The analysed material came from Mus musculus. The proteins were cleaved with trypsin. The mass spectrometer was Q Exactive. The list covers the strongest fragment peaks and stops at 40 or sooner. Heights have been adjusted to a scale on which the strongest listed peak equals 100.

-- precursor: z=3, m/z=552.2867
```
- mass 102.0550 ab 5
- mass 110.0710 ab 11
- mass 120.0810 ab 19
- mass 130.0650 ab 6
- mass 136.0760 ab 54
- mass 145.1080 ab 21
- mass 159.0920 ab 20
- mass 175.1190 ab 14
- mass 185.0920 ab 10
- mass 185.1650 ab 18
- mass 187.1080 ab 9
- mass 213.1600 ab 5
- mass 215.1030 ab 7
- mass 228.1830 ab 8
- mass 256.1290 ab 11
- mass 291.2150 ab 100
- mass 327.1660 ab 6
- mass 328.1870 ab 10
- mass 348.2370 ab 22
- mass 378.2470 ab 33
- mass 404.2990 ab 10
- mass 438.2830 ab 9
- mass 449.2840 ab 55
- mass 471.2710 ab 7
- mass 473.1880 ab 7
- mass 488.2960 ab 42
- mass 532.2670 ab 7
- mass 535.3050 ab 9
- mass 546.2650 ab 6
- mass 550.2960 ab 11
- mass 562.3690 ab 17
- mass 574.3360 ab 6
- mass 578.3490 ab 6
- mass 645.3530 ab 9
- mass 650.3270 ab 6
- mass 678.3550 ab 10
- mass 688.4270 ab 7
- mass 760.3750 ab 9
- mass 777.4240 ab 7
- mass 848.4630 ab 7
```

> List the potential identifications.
{"LVDVEEMNYLASK[iTRAQ4plex]": 0.99}

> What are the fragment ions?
[(291.2150, "y1 +K[iTRAQ4plex]"), (378.2470, "y2 +S"), (449.2840, "y3 +A"), (562.3690, "y4 +L"), (213.1600, "b2 +LV"), (328.1870, "b3 +D"), (185.1650, "a2"), (187.1080, "int. VD-CO"), (215.1030, "int. VD"), (473.1880, "int. DVEE"), (102.0550, "imm(E)"), (136.0760, "imm(Y)"), (145.1080, "whole tag")]

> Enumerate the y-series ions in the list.
y1, y2, y3 and y4.

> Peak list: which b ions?
b2 and b3.

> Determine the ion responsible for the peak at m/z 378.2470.
The ion y2 gives the peak at m/z 378.2470; it corresponds to the last 2 residues (SK), charge 1+.

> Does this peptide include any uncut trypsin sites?
No missed cleavages.